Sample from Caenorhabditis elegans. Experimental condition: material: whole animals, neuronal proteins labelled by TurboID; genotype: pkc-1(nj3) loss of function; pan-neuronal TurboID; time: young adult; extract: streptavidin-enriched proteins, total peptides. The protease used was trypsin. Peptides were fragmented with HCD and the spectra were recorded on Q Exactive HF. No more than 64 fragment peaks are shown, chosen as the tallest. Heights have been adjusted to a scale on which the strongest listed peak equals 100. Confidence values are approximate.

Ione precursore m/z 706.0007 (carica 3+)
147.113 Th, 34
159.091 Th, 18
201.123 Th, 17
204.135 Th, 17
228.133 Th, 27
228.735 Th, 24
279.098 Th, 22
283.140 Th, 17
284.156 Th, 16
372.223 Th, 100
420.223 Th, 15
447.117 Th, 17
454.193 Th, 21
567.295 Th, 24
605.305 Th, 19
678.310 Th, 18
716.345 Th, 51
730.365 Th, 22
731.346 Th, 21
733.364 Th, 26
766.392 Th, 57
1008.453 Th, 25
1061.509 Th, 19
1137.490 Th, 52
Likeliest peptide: ARPQNYYDEFVQNAWSK
Chance of being right: 99%
Other candidates: -
Mods: none
Formula: C96H134N26O29
Calculated mass: 2114.9810 Da
Error: -0.3 ppm
Explained intensity: 52%
Cleavages seen: 8 of 16
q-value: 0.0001
Protein's organism: Caenorhabditis elegans
Measured neutral mass: 2114.980 Da
Order not fixed by the main ion series: A1-N5, Y7-D8, F10-V11, N13-A14, W15-S16
Peak annotations: b9 = 1137.490 | y6-NH3 = 716.345 | y1 = 147.113 | internal VQ = 228.133 | y6 = 733.364 | b8 = 1008.453 | b5 = 567.295 | b6 = 730.365 | internal YD = 279.098 | y5 = 605.305 | Imm-W = 159.091 | b5++ = 284.156 | y3 = 420.223